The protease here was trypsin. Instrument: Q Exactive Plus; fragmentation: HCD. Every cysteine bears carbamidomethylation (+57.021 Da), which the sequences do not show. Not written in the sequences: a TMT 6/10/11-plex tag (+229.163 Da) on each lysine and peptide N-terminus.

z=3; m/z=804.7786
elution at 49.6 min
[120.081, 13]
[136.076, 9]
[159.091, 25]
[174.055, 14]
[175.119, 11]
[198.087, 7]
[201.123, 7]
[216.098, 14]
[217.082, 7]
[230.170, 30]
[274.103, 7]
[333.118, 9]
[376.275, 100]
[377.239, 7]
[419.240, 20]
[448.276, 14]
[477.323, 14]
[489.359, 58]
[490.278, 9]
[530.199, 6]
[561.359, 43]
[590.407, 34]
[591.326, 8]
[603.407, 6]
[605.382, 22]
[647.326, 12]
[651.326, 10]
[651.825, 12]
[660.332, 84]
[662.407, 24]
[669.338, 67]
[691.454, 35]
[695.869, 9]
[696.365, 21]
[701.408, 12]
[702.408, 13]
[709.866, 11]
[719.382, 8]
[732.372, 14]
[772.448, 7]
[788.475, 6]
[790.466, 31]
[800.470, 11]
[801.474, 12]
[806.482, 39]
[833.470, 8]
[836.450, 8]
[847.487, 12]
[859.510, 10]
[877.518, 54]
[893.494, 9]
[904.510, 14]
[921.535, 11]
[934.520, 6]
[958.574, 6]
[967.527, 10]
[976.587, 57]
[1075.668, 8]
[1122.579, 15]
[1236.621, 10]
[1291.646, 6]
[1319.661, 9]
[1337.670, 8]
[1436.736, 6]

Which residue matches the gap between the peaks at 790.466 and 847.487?
The residue matching the gap of 57.021 is glycine (G), residue mass 57.021.

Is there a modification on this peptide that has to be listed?
Yes. The peptide carries the following: dioxidation on W8.

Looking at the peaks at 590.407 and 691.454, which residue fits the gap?
Between the peaks lies a gap of 101.047, matching threonine (T), for which the residue mass is 101.048.

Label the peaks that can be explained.
376.275 → y1 +K
489.359 → y2 +L
590.407 → y3 +T
691.454 → y4 +T
806.482 → y5 +D
877.518 → y6 +A
976.587 → y7 +V
377.239 → b1 +F
448.276 → b2 +A
561.359 → b3 +I
662.407 → b4 +T
790.466 → b5 +Q
847.487 → b6 +G
904.510 → b7 +G
1122.579 → b8 +W(+31.99)
1236.621 → b9 +N
1337.670 → b10 +T
1436.736 → b11 +V
788.475 → y5-18
859.510 → y6-18
958.574 → y7-18
772.448 → b5-18
1319.661 → b10-18
198.087 → int(NT-18)
201.123 → int(TV)
216.098 → int(NT)
217.082 → int(DT)
333.118 → int(W(+31.99)N)
120.081 → imm F
159.091 → imm W
230.170 → whole tag

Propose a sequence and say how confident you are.
1) FAITQGGW(+31.99)NTVVADTTLK 90%